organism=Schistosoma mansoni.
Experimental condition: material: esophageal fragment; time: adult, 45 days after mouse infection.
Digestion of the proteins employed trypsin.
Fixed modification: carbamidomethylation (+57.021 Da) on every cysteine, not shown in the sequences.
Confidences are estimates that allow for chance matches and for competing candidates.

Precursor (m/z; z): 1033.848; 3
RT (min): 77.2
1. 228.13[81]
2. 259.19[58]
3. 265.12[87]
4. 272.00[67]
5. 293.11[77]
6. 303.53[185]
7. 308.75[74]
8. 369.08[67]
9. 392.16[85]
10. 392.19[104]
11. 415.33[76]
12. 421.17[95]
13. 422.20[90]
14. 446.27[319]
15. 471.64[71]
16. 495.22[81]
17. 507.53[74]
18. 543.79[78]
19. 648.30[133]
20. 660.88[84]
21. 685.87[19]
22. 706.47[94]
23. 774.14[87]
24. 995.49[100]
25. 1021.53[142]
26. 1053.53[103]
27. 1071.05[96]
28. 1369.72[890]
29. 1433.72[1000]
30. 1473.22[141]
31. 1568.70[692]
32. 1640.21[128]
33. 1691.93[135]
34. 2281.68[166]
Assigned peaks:
* 265.12 = a(2)
* 293.11 = b(2)
* 421.17 = b(3)
* 446.27 = y(4)
* 648.30 = b(5)
* 995.49 = b(8)
* 1369.72 = y(12)-CH4SO
* 1433.72 = y(12)
ID: YEQNLTFVGVVGMLDPPRM(+15.99)EVFDSIAR
Posterior probability: 0.60
Lower-ranked matches: none close